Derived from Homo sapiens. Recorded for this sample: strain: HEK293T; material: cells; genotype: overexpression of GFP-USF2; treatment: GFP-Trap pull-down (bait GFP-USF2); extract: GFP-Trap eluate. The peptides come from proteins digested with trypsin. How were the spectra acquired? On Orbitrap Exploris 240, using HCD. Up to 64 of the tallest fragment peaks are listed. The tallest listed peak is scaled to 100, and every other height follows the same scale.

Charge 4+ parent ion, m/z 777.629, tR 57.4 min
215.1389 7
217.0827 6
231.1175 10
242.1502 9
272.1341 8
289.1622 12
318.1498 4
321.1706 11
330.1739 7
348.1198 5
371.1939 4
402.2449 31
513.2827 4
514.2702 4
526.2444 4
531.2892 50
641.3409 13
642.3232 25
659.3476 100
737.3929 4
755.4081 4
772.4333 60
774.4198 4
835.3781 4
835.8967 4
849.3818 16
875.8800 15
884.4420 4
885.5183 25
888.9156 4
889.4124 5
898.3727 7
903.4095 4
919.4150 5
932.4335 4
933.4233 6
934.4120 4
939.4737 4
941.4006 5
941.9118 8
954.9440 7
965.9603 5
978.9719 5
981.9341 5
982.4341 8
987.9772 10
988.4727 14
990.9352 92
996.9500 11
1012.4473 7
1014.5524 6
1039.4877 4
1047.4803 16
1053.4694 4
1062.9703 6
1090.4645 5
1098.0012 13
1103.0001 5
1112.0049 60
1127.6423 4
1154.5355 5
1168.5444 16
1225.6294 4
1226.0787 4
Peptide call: VMSEMLTELVPTQAEPADLELLQELNR plus a calcium ion in place of two protons (+37.947 Da), site not determined (40%); or something else (60%)
Fragment matches:
- 289.1622: y2
- 402.2449: y3
- 531.2892: y4
- 659.3476: y5
- 330.1739: y5²⁺
- 772.4333: y6
- 885.5183: y7
- 1014.5524: y8
- 1127.6423: y9
- 888.9156: y15²⁺
- 987.9772: y17²⁺
- 231.1175: b2
- 318.1498: b3
- 272.1341: y2-NH3
- 513.2827: y4-H2O
- 514.2702: y4-NH3
- 641.3409: y5-H2O
- 642.3232: y5-NH3
- 321.1706: y5-H2O²⁺
- 755.4081: y6-NH3
- 1225.6294: y10-NH3
- 978.9719: y17-H2O²⁺
- 903.4095: b8-H2O
- 215.1389: int LT
- 217.0827: int SE
- 242.1502: int LQ
- 348.1198: int MSE
- 371.1939: int LQE
- 889.4124: y15²⁺ M+1
- 988.4727: y17²⁺ M+1